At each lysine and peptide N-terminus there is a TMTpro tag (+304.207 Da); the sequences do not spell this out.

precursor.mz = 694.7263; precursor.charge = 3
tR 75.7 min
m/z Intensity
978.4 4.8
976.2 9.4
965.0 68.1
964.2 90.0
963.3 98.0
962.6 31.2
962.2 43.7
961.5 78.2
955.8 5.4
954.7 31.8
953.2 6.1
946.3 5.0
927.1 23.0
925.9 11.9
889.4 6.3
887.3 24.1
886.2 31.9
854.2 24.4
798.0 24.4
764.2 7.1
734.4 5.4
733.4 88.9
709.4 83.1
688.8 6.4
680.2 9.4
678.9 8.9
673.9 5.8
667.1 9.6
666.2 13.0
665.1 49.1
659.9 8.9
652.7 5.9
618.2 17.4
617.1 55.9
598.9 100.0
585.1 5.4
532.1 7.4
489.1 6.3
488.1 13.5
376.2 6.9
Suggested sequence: ASSDVKPGDELTVR
Conf.: 99%
Elemental formula: C77[13C]14H154N20[15N]4O30
Backbone bonds with an ion: 7 of 13
What each peak is: 488.1 y4; 617.1 y5; 886.2 y8; 659.9 y9²⁺; 709.4 y10²⁺; 376.2 b1; 665.1 b4; 764.2 b5; 598.9 b6²⁺; 733.4 b9²⁺; 798.0 b10²⁺; 954.7 b13²⁺; 532.1 b3-H2O; 854.2 y13²⁺ or b11²⁺; 688.8 prec-H2O³⁺; 618.2 y5 M+1; 666.2 b4 M+1

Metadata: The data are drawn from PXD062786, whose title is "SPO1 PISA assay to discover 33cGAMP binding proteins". Sample from Bacillus phage SPO1. The sample: material: phage-infected cell lysate; extract: soluble protein after heat treatment (PISA); multiplexed conditions: buffer control, 3′3′-cGAMP 200 µM, 3′3′-cGG 200 µM; heat gradient 48–58 °C. Proteolytic enzyme: trypsin. Acquisition details: instrument Orbitrap Eclipse, fragmentation CID. The fragment scans are low resolution (about ±0.5 m/z).